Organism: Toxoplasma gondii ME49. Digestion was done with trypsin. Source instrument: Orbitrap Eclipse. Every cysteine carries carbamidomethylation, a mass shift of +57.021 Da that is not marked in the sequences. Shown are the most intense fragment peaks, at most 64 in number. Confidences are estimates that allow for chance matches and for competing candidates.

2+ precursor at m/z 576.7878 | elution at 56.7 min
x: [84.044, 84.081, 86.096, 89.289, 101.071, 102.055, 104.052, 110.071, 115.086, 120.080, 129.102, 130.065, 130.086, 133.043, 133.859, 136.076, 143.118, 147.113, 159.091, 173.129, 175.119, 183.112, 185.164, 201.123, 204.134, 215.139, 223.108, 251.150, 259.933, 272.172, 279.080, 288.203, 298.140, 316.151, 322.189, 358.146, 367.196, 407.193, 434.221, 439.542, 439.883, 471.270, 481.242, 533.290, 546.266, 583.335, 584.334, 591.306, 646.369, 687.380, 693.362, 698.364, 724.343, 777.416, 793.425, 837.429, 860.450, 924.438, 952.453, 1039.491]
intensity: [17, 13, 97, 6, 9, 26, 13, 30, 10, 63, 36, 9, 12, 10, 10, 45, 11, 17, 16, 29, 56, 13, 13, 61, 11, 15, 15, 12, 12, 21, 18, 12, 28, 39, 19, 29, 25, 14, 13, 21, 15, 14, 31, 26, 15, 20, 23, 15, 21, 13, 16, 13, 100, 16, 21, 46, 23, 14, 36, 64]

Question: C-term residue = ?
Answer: Residue: lysine (K).

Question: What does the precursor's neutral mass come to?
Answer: Multiplying (m/z − 1.00728) by 2 gives a neutral mass of 1151.561 Da.

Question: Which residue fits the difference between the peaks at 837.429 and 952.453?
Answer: The match is aspartate (D): gap 115.024, residue mass 115.027.

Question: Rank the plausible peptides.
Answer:
- LSDIGWNYGK (very strong)

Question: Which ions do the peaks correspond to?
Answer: 84.08 is Imm-K-NH3; 86.10 is Imm-L/I; 129.10 is y1-H2O; 130.09 is y1-NH3; 136.08 is Imm-Y; 147.11 is y1; 159.09 is Imm-W; 173.13 is a2; 183.11 is b2-H2O; 201.12 is b2; 204.13 is y2; 298.14 is b3-H2O; 316.15 is b3; 367.20 is y3; 481.24 is y4; 724.34 is y6; 837.43 is y7; 952.45 is y8; 1039.49 is y9

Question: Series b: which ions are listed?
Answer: b2 and b3.

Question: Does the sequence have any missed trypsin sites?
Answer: None.

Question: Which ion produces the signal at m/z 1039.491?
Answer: Identity of m/z 1039.491: y9 - the last 9 residues (SDIGWNYGK), charge 1+.